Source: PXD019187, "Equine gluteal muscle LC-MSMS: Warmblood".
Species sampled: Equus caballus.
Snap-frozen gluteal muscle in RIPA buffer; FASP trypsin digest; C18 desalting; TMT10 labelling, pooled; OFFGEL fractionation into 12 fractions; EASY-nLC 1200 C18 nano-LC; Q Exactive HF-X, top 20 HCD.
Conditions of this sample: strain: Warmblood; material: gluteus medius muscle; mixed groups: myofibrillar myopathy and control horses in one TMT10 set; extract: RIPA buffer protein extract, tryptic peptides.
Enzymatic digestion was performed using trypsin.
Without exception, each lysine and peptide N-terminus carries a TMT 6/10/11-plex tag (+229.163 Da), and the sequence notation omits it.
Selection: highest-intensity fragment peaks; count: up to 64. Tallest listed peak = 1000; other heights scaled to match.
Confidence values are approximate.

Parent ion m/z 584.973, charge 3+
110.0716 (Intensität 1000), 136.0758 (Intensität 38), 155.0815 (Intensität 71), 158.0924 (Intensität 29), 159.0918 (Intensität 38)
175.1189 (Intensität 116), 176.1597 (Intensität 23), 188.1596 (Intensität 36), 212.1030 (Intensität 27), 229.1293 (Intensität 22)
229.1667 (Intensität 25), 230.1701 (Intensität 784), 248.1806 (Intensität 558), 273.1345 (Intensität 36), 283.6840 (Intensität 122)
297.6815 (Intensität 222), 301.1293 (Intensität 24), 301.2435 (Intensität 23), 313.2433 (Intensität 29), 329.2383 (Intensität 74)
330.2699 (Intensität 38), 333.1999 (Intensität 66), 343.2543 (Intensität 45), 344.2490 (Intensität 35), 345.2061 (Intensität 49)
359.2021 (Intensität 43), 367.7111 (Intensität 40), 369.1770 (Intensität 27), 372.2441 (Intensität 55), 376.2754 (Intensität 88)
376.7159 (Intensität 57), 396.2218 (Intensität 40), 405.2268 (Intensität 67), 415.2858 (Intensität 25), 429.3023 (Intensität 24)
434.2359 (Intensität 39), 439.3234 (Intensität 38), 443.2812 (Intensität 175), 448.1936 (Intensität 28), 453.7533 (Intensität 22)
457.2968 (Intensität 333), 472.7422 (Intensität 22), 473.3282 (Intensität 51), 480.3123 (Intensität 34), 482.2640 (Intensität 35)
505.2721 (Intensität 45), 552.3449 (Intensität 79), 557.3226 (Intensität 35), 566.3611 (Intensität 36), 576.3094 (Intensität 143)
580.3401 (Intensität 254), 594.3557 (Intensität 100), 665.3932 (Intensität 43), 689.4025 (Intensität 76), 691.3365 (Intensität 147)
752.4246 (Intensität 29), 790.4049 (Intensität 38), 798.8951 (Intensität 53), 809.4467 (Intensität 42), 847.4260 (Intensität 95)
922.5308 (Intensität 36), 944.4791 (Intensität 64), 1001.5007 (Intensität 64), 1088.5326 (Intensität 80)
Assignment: VQHASGPGVDAASTAR [99%]
Explained intensity: 65%; Cleavages seen: 13 of 15; Protein match: L antigen family member 3 (LAGE3, A0A3Q2HA32); Protein positions: 46-61; Taxon: Equus caballus; Neutral mass: 1751.897 Da
Peak annotations:
110.0716 (Intensität 1000) imm(H), 136.0758 (Intensität 38) unknown, 155.0815 (Intensität 71) int. GP, 158.0924 (Intensität 29) y1-NH3+, 159.0918 (Intensität 38) unknown
175.1189 (Intensität 116) y1+, 176.1597 (Intensität 23) unknown, 188.1596 (Intensität 36) unknown, 212.1030 (Intensität 27) int. GPG, 229.1293 (Intensität 22) y2-NH3+
229.1667 (Intensität 25) unknown, 230.1701 (Intensität 784) intact tag, 248.1806 (Intensität 558) unknown, 273.1345 (Intensität 36) unknown, 283.6840 (Intensität 122) unknown
297.6815 (Intensität 222) b3++, 301.1293 (Intensität 24) unknown, 301.2435 (Intensität 23) a1+, 313.2433 (Intensität 29) unknown, 329.2383 (Intensität 74) b1+
330.2699 (Intensität 38) unknown, 333.1999 (Intensität 66) b4++, 343.2543 (Intensität 45) unknown, 344.2490 (Intensität 35) unknown, 345.2061 (Intensität 49) unknown
359.2021 (Intensität 43) unknown, 367.7111 (Intensität 40) b5-H2O++, 369.1770 (Intensität 27) int. PGVD, 372.2441 (Intensität 55) unknown, 376.2754 (Intensität 88) unknown
376.7159 (Intensität 57) b5++, 396.2218 (Intensität 40) b6-H2O++, 405.2268 (Intensität 67) b6++, 415.2858 (Intensität 25) unknown, 429.3023 (Intensität 24) a2+
434.2359 (Intensität 39) y4+, 439.3234 (Intensität 38) unknown, 443.2812 (Intensität 175) unknown, 448.1936 (Intensität 28) unknown, 453.7533 (Intensität 22) b7++
457.2968 (Intensität 333) b2+, 472.7422 (Intensität 22) y10++, 473.3282 (Intensität 51) unknown, 480.3123 (Intensität 34) unknown, 482.2640 (Intensität 35) b8++
505.2721 (Intensität 45) y5+, 552.3449 (Intensität 79) unknown, 557.3226 (Intensität 35) unknown, 566.3611 (Intensität 36) a3+, 576.3094 (Intensität 143) y6+
580.3401 (Intensität 254) unknown, 594.3557 (Intensität 100) b3+, 665.3932 (Intensität 43) b4+, 689.4025 (Intensität 76) unknown, 691.3365 (Intensität 147) y7+
752.4246 (Intensität 29) b5+, 790.4049 (Intensität 38) y8+, 798.8951 (Intensität 53) unknown, 809.4467 (Intensität 42) b6+, 847.4260 (Intensität 95) y9+
922.5308 (Intensität 36) unknown, 944.4791 (Intensität 64) y10+, 1001.5007 (Intensität 64) y11+, 1088.5326 (Intensität 80) y12+